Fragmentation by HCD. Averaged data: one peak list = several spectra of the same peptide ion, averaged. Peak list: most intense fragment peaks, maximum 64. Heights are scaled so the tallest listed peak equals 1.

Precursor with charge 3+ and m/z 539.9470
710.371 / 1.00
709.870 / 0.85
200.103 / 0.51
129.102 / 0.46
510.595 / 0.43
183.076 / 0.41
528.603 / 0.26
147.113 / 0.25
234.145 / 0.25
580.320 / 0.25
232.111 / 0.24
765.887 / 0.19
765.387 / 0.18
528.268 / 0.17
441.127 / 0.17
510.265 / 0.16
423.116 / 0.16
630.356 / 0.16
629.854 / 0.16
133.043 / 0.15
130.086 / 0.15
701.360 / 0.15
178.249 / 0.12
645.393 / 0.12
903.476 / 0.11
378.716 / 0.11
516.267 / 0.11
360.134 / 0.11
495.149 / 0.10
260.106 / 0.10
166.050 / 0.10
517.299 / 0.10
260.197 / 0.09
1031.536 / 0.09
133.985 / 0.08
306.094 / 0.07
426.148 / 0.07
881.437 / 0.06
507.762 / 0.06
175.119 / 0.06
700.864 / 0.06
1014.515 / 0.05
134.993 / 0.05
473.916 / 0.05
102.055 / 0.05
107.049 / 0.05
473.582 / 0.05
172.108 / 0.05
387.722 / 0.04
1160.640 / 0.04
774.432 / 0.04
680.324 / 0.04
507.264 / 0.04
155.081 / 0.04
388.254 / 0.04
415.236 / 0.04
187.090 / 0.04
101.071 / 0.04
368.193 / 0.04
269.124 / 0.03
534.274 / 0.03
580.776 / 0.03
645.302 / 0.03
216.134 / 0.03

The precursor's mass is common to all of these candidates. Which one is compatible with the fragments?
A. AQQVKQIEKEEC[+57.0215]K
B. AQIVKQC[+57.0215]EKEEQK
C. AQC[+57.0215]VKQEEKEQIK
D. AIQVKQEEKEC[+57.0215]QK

Final answer: C, AQC[+57.0215]VKQEEKEQIK. Number of matched b and y ions: 3 for A, 3 for B, 15 for C and 1 for D.

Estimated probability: 99%
Peak identities: y1 +K 147.113; y2 +I 260.197; y3 +Q 388.254; y4 +E 517.299; y5 +K 645.393; y6 +E 774.432; y6++ 387.722; y7 +E 903.476; y8 +Q 1031.536; y8++ 516.267; y9++ +K 580.320; y10++ +V 629.854; y11++ +C[+57.0215] 709.870; y11+++ 473.582; b2 +AQ 200.103; b3 +C[+57.0215] 360.134; y1-H2O 129.102; y1-NH3 130.086; y6-H2O++ 378.716; y8-NH3 1014.515; y8-H2O++ 507.264; y8-NH3++ 507.762; y11-H2O++ 700.864; y11-NH3++ 701.360; y12-NH3++ 765.387; b2-NH3 183.076; a2 172.108; parent-NH3+++ 534.274; internal C[+57.0215]V-CO 232.111; internal C[+57.0215]V 260.106; Q immonium 101.071; E immonium 102.055; C(cam) immonium 133.043; y11+++ 13C 473.916; y10++ 13C 630.356; y11++ 13C 710.371; y12-NH3++ 13C 765.887